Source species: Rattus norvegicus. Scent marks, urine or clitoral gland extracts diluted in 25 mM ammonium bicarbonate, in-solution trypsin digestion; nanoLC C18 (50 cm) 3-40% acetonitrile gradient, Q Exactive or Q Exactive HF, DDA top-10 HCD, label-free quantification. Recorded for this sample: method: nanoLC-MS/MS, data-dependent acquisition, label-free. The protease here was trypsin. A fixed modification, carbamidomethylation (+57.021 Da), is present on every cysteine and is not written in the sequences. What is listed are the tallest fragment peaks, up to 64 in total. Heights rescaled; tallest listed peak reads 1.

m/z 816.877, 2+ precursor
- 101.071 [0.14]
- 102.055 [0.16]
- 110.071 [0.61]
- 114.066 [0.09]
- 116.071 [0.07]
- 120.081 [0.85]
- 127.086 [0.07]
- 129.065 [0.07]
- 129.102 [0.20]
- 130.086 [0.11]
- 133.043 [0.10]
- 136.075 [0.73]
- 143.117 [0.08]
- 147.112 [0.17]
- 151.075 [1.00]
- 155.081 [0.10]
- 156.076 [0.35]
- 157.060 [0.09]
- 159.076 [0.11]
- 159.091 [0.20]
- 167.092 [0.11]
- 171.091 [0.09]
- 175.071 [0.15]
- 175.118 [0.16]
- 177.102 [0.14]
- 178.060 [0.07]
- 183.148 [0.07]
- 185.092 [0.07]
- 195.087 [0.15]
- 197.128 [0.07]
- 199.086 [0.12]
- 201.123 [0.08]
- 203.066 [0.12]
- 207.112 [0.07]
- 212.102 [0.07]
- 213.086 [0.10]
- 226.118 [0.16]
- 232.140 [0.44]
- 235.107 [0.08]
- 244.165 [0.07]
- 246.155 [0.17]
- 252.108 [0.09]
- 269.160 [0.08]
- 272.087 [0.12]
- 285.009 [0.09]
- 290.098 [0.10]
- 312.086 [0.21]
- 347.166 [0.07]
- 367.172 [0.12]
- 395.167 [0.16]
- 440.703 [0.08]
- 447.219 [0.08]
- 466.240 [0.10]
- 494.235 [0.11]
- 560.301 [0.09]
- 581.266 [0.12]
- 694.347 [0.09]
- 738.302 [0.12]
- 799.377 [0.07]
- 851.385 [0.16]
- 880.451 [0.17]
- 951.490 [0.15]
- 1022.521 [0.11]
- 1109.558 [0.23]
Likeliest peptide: SSDSFSAASVIFSN(deam)GR
How sure: confident
Modified residues: deamidation on N14
Calculated mass: 1631.7427 Da
Matched intensity: 27%
Cleavages seen: 11 of 15
Measured neutral mass: 1631.739 Da
Residues whose order the peaks leave open: S4-F5, S9-V10, F12-S13
Interpreted peaks: {"immonium F": 120.081, "y2": 232.140, "y11": 1109.558, "y8": 880.451, "y1": 175.118, "y9": 951.490, "b2": 175.071, "b3-H2O": 272.087, "y5": 581.266, "y10": 1022.521, "b3": 290.098, "b2-H2O": 157.060, "y6": 694.347, "y3": 347.166}